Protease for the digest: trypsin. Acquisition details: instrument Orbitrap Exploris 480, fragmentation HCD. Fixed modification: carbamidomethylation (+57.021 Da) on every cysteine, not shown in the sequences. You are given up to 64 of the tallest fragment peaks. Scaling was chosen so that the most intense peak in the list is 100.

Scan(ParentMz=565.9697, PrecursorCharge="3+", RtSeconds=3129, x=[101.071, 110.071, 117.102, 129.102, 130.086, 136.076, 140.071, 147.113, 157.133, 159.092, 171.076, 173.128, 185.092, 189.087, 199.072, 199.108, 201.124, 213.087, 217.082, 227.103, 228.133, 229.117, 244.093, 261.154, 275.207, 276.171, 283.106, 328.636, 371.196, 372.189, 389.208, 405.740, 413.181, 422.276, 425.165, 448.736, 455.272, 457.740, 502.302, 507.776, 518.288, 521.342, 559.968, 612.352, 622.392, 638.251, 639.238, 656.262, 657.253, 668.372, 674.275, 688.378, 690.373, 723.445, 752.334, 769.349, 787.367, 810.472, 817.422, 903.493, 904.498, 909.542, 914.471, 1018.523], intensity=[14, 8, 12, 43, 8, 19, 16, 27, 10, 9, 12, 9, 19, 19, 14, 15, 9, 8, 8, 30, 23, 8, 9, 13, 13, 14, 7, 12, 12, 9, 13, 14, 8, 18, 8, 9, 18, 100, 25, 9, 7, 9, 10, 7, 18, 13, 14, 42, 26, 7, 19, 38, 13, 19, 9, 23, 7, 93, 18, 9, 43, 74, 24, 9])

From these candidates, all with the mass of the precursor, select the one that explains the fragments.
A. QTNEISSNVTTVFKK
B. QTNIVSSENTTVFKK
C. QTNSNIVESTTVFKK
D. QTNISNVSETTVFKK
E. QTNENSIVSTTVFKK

Option E: QTNENSIVSTTVFKK. Compare the matched b and y ions: 7 for A, 6 for B, 8 for C, 6 for D and 13 for E.

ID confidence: 99%
Ions assigned: 810.472 y7, 909.542 y8, 129.102 y1-H2O, 656.262 b6-H2O, 147.113 y1, 657.253 b6-NH3, 769.349 b7-H2O, 674.275 b6, 723.445 y6, 455.272 y8 2+, 422.276 y3, 622.392 y5, 405.740 y7 2+, 101.071 a1, 275.207 y2, 559.968 parent-H2O 3+, 521.342 y4, 213.087 b2-NH3, 130.086 y1-NH3, 612.352 y11 2+, 787.367 b7
Looks chimeric with: ESPEWLQNK, charge 2, m/z 565.78; its peaks: 217.082 b2, 261.154 y2, 502.302 y4, 688.378 y5, 817.422 y6, 914.471 y7